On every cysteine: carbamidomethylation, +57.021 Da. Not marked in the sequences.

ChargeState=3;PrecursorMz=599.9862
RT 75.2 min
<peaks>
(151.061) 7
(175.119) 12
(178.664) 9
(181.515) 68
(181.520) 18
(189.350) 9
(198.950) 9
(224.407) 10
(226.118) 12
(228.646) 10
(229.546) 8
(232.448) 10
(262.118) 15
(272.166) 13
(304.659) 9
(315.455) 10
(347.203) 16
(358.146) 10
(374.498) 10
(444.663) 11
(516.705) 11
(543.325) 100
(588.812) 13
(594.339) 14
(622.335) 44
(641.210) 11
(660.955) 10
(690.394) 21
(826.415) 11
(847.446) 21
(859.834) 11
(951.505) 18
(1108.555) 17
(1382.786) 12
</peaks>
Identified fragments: {"y1": 175.12, "int(PQ)": 226.12, "int(FN)": 262.12, "y5++": 272.17, "y3": 347.20, "y5": 543.33, "y10++": 588.81, "a6": 594.34, "b6": 622.34, "y6": 690.39, "b8": 847.45, "y8": 951.51, "b10": 1108.56}
Best hit: WPAPAVPQFNFPVATR, 0.90
PTMs: none
Calculated mass: 1796.9362 Da
Mass error: +0.3 ppm
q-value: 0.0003
Protein match: Uncharacterized protein (CHLRE_03g176600v5, A0A2K3DXH3)
Residues: 363-378
Organism: Chlamydomonas reinhardtii

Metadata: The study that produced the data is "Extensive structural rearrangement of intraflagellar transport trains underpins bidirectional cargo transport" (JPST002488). This one is from Chlamydomonas reinhardtii. Sample conditions: strain: CC-4422 (dhc1b-3, mt+); genotype: dhc1b-3 temperature-sensitive dynein-2 heavy chain mutant; material: cilia; treatment: 34 °C for 10 hours, in situ DSSO cross-linking; medium: Tris-acetate-phosphate (TAP); extract: DSSO cross-linked peptides, size exclusion chromatography fraction; fraction: SEC C4. Digestion of the proteins employed trypsin. Acquisition instrument: Orbitrap Eclipse.